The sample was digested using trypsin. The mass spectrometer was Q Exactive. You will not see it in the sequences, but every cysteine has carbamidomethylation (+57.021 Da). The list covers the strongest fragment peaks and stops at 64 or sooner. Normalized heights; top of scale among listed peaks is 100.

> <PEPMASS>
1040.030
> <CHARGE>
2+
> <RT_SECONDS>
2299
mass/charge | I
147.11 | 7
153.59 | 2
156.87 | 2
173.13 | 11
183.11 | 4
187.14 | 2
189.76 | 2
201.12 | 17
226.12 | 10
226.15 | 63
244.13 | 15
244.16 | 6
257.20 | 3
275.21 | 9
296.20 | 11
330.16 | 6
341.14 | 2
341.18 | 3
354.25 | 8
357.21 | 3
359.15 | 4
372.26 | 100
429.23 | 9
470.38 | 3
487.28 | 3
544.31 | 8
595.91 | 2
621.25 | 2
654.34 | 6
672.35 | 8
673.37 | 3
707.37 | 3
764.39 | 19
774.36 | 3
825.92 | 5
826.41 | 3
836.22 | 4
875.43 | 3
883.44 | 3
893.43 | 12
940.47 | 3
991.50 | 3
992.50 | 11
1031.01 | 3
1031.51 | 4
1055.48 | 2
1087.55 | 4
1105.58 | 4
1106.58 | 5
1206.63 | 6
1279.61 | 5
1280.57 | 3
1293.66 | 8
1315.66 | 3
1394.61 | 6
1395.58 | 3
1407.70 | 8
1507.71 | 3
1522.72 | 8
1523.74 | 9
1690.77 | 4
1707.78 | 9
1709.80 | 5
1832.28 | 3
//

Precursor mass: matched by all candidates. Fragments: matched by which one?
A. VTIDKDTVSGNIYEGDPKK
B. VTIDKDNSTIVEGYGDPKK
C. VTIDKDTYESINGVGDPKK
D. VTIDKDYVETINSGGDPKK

Answer: B

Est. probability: 99%
Annotated peaks: 147.11 = y1; 173.13 = a2; 183.11 = b2-H2O; 201.12 = b2; 226.15 = int. PK; 244.13 = int. DK; 257.20 = y2-H2O; 275.21 = y2; 296.20 = b3-H2O; 330.16 = int. TID; 341.18 = int. DPK; 354.25 = y3-H2O; 357.21 = int. IDK; 359.15 = int. DKD; 372.26 = y3; 429.23 = b4; 487.28 = y4; 544.31 = y5; 654.34 = b6-H2O; 672.35 = b6; 707.37 = y6; 764.39 = y7; 825.92 = y15++; 875.43 = y8-H2O; 883.44 = y16++; 893.43 = y8; 992.50 = y9; 1031.01 = prec-H2O++; 1031.51 = prec-NH3++; 1087.55 = b10; 1105.58 = y10; 1106.58 = y10 isotope; 1206.63 = y11; 1293.66 = y12; 1315.66 = b12; 1407.70 = y13; 1522.72 = y14; 1690.77 = b16-NH3; 1707.78 = b16